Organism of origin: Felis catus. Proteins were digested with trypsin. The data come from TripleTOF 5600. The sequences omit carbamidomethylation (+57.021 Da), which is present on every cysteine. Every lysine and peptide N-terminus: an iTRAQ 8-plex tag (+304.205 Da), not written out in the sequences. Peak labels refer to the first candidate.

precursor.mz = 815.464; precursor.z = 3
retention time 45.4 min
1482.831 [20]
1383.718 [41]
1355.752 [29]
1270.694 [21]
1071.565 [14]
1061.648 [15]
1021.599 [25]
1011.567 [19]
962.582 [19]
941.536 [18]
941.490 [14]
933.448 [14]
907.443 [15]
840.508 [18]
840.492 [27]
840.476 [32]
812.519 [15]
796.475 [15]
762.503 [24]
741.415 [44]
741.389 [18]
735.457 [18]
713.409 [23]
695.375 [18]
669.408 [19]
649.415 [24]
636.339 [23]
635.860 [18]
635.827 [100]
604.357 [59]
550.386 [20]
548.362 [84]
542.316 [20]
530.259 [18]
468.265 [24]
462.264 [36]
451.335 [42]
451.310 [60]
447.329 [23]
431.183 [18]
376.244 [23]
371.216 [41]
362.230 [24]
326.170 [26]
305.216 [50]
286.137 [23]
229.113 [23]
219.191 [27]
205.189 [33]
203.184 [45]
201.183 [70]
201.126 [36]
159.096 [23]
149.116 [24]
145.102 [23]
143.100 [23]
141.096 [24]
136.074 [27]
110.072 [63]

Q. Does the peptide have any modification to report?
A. No reportable modification.

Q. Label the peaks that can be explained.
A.
451.310  y1 +K
548.362  y2 +P
649.415  y3 +T
762.503  y4 +I
962.582  y6 +AE
1061.648  y7 +V
362.230  b1 +G
604.357  b3 +LE
741.415  b4 +H
371.216  b4^2+
840.492  b5 +V
941.536  b6 +T
635.827  b9^2+ +VDD
1383.718  b10 +L
1482.831  b11 +V
462.264  b6-H2O^2+
447.329  a2
110.072  Imm-H

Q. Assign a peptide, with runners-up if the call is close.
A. GLEHVTVDDLVAEITPK [0.99]

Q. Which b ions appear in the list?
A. b1, b3, b4, b5, b6, b9, b10 and b11.

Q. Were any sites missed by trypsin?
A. No, none.

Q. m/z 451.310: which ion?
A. What appears at m/z 451.310 is y1, namely the last residue (K), charge 1+.